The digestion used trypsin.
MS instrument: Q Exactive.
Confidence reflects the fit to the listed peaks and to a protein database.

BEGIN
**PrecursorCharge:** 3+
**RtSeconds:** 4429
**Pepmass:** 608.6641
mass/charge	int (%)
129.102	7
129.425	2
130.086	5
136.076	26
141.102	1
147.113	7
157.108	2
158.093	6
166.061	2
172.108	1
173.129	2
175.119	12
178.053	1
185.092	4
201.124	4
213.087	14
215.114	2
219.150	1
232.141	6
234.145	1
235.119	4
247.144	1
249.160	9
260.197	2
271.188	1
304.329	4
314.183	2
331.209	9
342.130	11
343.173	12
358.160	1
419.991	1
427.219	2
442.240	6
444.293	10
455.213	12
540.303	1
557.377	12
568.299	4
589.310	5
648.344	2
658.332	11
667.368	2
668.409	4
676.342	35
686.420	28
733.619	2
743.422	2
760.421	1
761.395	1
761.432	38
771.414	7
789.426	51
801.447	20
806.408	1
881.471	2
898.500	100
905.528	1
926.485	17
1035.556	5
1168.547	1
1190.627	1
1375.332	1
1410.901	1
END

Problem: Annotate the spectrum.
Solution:
175.119,y1 +R
232.141,y2 +G
331.209,y3 +V
444.293,y4 +I
557.377,y5 +L
686.420,y6 +E
801.447,y7 +D
898.500,y8 +P
1035.556,y9 +H
343.173,b3 +RAD
442.240,b4 +V
589.310,b5 +F
676.342,b6 +S
789.426,b7 +I
926.485,b8 +H
157.108,y1-H2O
158.093,y1-NH3
215.114,y2-NH3
314.183,y3-NH3
668.409,y6-H2O
881.471,y8-NH3
658.332,b6-H2O
771.414,b7-H2O
648.344,a6
761.432,a7
173.129,int SI-CO
185.092,int PD-CO
201.124,int SI
213.087,int PD
219.150,int VF-CO
235.119,int HP
247.144,int VF
342.130,int PDE
358.160,int DEL
455.213,int PDEL
568.299,int PDELI
667.368,int PDELIV

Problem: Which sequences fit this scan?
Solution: RADVFSIHPDELIVGR (very high)

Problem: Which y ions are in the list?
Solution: y1, y2, y3, y4, y5, y6, y7, y8 and y9.

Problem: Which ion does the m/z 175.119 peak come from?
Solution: The peak at m/z 175.119 is assigned to y1, which represents the last residue (R), charge 1+.